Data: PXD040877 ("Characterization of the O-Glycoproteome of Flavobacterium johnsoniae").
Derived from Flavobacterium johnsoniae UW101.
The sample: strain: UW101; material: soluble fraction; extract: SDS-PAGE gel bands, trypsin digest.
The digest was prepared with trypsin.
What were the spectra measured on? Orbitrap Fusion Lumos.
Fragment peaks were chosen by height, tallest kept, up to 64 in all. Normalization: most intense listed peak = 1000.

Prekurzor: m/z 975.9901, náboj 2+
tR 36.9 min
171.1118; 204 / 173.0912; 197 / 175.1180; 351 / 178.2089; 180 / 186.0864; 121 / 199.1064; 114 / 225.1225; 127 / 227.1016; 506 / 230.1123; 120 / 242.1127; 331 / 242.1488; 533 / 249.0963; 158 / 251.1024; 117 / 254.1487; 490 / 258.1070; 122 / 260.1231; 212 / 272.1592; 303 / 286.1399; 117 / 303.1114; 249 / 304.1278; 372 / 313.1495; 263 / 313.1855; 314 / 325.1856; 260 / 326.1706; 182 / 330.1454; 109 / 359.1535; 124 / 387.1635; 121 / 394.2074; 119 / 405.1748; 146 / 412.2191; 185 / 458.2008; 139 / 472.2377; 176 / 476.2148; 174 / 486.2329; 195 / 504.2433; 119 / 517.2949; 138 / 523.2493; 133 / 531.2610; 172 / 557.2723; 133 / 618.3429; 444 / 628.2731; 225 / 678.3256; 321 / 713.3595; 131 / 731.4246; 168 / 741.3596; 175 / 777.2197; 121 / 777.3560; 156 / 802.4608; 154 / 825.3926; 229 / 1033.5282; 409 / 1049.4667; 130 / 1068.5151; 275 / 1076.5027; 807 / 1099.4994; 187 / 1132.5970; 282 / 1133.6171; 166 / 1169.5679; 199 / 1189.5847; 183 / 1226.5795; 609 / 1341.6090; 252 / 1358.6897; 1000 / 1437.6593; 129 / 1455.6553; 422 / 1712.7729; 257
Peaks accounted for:
- y_4+, 517.2949
- y_5+, 618.3429
- y_6+, 731.4246
- y_7+, 802.4608
- y_9+, 1033.5282
- y_10+, 1132.5970
- y_12+, 1358.6897
- b_2+, 171.1118
- b_3+, 272.1592
- b_3-H2O+, 254.1487
- b_4-H2O+, 325.1856
- b_5-H2O+, 412.2191
- internal TAS-H2O, 242.1127
- internal TAS, 260.1231
- internal EVG, 286.1399
- internal GC[Propionamide]A, 303.1114
- internal PEV, 326.1706
- internal TQE, 359.1535
- internal ITQE, 472.2377
- internal PEVGC[Propionamide]A, 628.2731
Shortlist:
  AVTASYPEVGC[Propionamide]AITQELK [likely]